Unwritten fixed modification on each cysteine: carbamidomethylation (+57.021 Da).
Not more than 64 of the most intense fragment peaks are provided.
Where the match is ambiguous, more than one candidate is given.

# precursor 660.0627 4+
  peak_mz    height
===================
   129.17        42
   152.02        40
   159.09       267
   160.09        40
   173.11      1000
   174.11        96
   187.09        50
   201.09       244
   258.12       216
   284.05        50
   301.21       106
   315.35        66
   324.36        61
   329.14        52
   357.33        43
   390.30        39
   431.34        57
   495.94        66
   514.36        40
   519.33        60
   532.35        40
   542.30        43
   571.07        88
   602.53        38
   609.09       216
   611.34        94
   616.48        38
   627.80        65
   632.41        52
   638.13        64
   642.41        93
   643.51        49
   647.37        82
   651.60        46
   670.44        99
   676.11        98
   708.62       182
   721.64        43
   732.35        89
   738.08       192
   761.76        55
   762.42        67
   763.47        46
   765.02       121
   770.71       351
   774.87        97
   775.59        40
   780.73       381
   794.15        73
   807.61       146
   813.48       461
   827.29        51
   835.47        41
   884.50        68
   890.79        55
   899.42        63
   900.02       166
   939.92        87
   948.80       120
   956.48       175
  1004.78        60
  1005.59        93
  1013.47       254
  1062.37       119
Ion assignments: 159.09 is imm. W | 173.11 is a2 | 201.09 is b2 | 258.12 is b3 | 301.21 is a4 | 324.36 is y5(2+) | 329.14 is b4 | 390.30 is y3 | 431.34 is y7(2+) | 495.94 is y8(2+) | 519.33 is y4 | 609.09 is y10(2+) | 611.34 is b6-H2O | 627.80 is b11(2+) | 647.37 is y5 | 670.44 is y16(3+) | 708.62 is y17(3+) | 721.64 is y12-H3PO4(2+) | 762.42 is y6 | 770.71 is y12(2+) or y18(3+) | 775.59 is b14-H3PO4(2+) | 780.73 is y20-H3PO4(3+) | 813.48 is y20(3+) | 899.42 is y15-H3PO4(2+) | 939.92 is y15-NH3(2+) or y15-H2O(2+) | 948.80 is y15(2+) | 1062.37 is y17(2+)
Proposed peptide: SLGAWNLENLRS(+79.97)PEEVDKESQR
ID confidence: very high, 99%
Modifications: phosphorylation on S12
Elemental formula: C108H174N33O42P
Backbone bonds with an ion: 14 of 21
Species: Homo sapiens

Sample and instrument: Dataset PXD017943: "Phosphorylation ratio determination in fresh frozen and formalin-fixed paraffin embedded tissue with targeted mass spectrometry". Organism of origin: Homo sapiens. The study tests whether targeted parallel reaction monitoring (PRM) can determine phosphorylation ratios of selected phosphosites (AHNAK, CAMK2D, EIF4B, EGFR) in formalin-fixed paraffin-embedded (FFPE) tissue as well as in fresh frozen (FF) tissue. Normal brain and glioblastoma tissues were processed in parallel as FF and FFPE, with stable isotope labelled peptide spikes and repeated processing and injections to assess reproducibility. Conditions of this sample: material: fresh frozen brain tissue; clinical group: glioblastoma multiforme. Spectra were acquired on Orbitrap Fusion Lumos. The fragment scans are low resolution (about ±0.5 m/z).